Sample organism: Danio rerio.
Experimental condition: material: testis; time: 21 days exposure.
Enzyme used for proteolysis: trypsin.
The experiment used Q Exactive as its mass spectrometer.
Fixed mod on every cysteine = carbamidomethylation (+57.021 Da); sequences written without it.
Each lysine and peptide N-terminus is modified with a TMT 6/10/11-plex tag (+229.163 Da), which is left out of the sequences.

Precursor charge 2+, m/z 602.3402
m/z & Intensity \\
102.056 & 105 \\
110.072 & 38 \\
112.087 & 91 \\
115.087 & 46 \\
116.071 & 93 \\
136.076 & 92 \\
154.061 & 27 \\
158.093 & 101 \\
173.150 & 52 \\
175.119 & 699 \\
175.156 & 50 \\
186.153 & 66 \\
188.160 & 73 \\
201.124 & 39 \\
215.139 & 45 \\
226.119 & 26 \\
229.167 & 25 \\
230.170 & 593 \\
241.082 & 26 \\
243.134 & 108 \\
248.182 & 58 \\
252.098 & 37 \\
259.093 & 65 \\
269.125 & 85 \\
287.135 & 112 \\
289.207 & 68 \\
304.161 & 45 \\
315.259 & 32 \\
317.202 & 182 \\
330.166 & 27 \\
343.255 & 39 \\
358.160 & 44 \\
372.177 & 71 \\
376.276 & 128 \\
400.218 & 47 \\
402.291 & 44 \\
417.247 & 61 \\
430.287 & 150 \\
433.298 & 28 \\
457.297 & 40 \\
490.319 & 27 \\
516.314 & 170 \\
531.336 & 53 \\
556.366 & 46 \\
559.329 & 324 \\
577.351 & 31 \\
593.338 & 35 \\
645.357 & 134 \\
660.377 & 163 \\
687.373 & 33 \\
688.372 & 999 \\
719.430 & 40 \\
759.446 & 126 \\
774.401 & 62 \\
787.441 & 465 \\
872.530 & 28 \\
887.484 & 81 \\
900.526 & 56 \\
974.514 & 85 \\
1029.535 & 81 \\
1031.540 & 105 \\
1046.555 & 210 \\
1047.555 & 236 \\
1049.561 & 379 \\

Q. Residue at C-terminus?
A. Arginine, symbol R.

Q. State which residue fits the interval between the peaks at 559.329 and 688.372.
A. Spacing 129.043 -> glutamate (E), residue mass 129.043.

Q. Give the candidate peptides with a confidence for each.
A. SLEEVIER, probability 0.99

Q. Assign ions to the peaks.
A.
688.372  b4
175.119  y1
230.170  tag ion
787.441  b5
559.329  b3
317.202  b1
516.314  y4
660.377  a4
430.287  b2
645.357  y5
759.446  a5
287.135  y2-NH3
243.134  internal-LE
102.056  immonium E
158.093  y1-NH3
112.087  immonium R-NH3
887.484  y7
372.177  internal-LEE
289.207  a1
259.093  internal-EE
774.401  y6
417.247  y3
900.526  b6
531.336  a3
400.218  y3-NH3
215.139  internal-LE-CO
304.161  y2
402.291  a2
358.160  internal-EEV
593.338  p-H2O^2
872.530  a6
241.082  internal-EE-H2O

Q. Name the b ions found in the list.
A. b1, b2, b3, b4, b5 and b6.

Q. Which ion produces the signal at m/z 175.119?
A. The ion observed at m/z 175.119 is y1. It represents the last residue (R), charge 1+.